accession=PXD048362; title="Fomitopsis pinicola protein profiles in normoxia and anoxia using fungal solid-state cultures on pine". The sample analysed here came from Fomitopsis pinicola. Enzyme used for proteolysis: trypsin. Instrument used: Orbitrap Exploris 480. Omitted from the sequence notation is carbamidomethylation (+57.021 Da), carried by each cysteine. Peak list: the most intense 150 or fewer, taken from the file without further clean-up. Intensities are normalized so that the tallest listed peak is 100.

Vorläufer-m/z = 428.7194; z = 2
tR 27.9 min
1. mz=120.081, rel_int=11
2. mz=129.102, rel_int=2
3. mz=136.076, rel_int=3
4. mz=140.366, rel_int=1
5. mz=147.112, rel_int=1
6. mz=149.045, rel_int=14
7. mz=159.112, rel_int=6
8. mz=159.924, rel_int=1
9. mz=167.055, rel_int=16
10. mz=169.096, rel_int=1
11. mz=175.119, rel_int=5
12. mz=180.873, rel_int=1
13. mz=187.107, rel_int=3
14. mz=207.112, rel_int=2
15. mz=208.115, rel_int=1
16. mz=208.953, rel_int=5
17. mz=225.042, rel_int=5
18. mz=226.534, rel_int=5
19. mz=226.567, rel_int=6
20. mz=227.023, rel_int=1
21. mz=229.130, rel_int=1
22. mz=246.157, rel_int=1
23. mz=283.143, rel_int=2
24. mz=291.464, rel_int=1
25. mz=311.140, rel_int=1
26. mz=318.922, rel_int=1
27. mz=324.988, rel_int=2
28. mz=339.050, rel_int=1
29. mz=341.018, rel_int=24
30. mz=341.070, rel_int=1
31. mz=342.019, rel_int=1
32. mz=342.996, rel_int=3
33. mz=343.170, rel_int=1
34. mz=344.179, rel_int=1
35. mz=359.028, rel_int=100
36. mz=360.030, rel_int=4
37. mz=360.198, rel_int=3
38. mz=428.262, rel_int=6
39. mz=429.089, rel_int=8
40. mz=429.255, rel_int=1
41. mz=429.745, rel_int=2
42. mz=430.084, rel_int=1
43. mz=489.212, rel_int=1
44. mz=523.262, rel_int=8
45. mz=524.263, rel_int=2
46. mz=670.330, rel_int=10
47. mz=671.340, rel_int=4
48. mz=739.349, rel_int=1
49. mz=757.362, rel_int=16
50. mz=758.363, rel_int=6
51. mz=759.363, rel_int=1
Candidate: VSFYNAR
P(correct): 99%
Modified residues: none
Theoretical neutral mass: 855.4239 Da
Explained intensity: 27%
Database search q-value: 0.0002
Observed mass: 855.424 Da
Residues the ladder does not order: none
Ions assigned: [(120.081, "F immonium"), (136.076, "Y immonium"), (159.112, "a2"), (169.096, "b2-18"), (175.119, "y1"), (187.107, "b2"), (229.130, "y2-17"), (246.157, "y2"), (343.170, "y3-17"), (360.198, "y3"), (523.262, "y4"), (524.263, "y4 M+1"), (670.330, "y5"), (671.340, "y5 M+1"), (739.349, "y6-18"), (757.362, "y6"), (758.363, "y6 M+1"), (759.363, "y6 M+2")]